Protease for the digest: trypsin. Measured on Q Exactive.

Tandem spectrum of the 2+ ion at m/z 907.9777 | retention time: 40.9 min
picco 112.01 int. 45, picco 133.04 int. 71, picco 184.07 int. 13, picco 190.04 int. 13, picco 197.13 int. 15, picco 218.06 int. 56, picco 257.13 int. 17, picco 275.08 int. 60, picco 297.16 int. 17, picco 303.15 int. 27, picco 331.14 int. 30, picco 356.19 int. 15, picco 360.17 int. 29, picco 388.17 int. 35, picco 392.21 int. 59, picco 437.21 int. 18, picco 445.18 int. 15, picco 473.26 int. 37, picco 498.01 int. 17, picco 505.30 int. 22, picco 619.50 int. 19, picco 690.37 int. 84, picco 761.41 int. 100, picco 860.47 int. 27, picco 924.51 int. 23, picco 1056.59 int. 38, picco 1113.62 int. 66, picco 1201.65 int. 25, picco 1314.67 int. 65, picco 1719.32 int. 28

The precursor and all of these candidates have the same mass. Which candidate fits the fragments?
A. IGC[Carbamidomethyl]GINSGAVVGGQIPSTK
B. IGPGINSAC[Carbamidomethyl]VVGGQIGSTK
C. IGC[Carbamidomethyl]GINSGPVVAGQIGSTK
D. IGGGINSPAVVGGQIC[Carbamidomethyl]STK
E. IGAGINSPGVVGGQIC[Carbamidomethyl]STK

Answer: C, IGC[Carbamidomethyl]GINSGPVVAGQIGSTK. Matched ions (b and y): 4 for A, 3 for B, 9 for C, 0 for D and 0 for E.

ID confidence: 99%
Fragment annotation:
392.21  y4
505.30  y5
690.37  y7
761.41  y8
860.47  y9
1056.59  y11
1113.62  y12
331.14  b3
388.17  b4
303.15  a3
360.17  a4
197.13  int. PV
218.06  int. GC[Carbamidomethyl]
257.13  int. AGQ
275.08  int. GC[Carbamidomethyl]G
356.19  int. VAGQ
133.04  immonium C(cam)